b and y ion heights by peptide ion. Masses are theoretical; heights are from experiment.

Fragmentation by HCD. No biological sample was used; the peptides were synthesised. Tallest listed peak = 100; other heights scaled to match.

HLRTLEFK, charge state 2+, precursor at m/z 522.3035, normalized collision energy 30
```text
147.113 <37.0> "y(1)";
251.150 <10.0> "b(2)";
294.181 <64.0> "y(2)";
311.195 <1.0> "b(5)^2+";
375.716 <26.0> "b(6)^2+";
407.251 <3.0> "b(3)";
423.224 <3.0> "y(3)";
449.251 <21.0> "b(7)^2+";
453.774 <2.0> "y(7)^2+";
508.299 <2.0> "b(4)";
621.383 <8.0> "b(5)";
637.356 <2.0> "y(5)";
750.426 <100.0> "b(6)";
793.457 <14.0> "y(6)";
897.494 <32.0> "b(7)";
906.541 <15.0> "y(7)"
```

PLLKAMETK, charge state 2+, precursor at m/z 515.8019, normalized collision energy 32
```text
147.113 <31.0> "y(1)";
211.144 <100.0> "b(2)";
248.160 <65.0> "y(2)";
324.228 <20.0> "b(3)";
354.191 <6.0> "y(6)^2+";
377.203 <7.0> "y(3)";
410.733 <10.0> "y(7)^2+";
442.749 <2.0> "b(8)^2+";
452.323 <7.0> "b(4)";
467.276 <22.0> "y(8)^2+";
508.244 <16.0> "y(4)";
523.360 <7.0> "b(5)";
579.281 <49.0> "y(5)";
654.401 <7.0> "b(6)";
707.376 <54.0> "y(6)";
783.443 <19.0> "b(7)";
820.460 <87.0> "y(7)";
884.491 <5.0> "b(8)";
933.544 <27.0> "y(8)"
```

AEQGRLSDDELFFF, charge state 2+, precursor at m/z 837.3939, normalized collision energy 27
```text
166.086 <12.0> "y(1)";
201.087 <5.0> "b(2)";
313.155 <100.0> "y(2)";
329.146 <3.0> "b(3)";
460.223 <7.0> "y(3)";
486.723 <4.0> "b(9)^2+";
551.244 <36.0> "b(10)^2+";
607.786 <41.0> "b(11)^2+";
655.352 <5.0> "b(6)";
681.320 <20.0> "b(12)^2+";
742.384 <4.0> "b(7)";
754.854 <3.0> "b(13)^2+";
857.411 <8.0> "b(8)";
972.438 <10.0> "b(9)";
1101.481 <43.0> "b(10)";
1214.565 <71.0> "b(11)";
1345.642 <2.0> "y(11)";
1361.633 <72.0> "b(12)";
1508.702 <2.0> "b(13)"
```

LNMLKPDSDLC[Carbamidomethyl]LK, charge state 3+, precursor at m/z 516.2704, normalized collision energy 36
```text
147.113 <11.0> "y(1)";
228.134 <27.0> "b(2)";
260.197 <11.0> "y(2)";
359.175 <18.0> "b(3)";
420.228 <28.0> "y(3)";
474.229 <12.0> "y(8)^2+";
533.312 <22.0> "y(4)";
538.276 <20.0> "y(9)^2+";
648.339 <6.0> "y(5)";
717.360 <6.0> "y(12)^2+";
735.371 <20.0> "y(6)";
850.398 <11.0> "y(7)";
947.450 <100.0> "y(8)";
1014.492 <2.0> "b(9)";
1075.545 <10.0> "y(9)";
1188.629 <3.0> "y(10)"
```

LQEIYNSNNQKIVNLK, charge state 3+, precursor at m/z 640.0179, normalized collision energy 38
```text
147.113 <47.0> "y(1)";
242.150 <100.0> "b(2)";
260.197 <39.0> "y(2)";
371.193 <52.0> "b(3)";
374.240 <59.0> "y(3)";
473.308 <50.0> "y(4)";
478.798 <3.0> "y(8)^2+";
535.819 <6.0> "y(9)^2+";
579.336 <15.0> "y(10)^2+";
586.392 <34.0> "y(5)";
636.357 <15.0> "y(11)^2+";
714.487 <18.0> "y(6)";
717.889 <13.0> "y(12)^2+";
774.431 <2.0> "y(13)^2+";
838.952 <1.0> "y(14)^2+";
842.546 <6.0> "y(7)";
956.589 <10.0> "y(8)";
962.458 <9.0> "b(8)";
1070.632 <7.0> "y(9)";
1157.664 <10.0> "y(10)";
1271.707 <8.0> "y(11)";
1434.770 <6.0> "y(12)"
```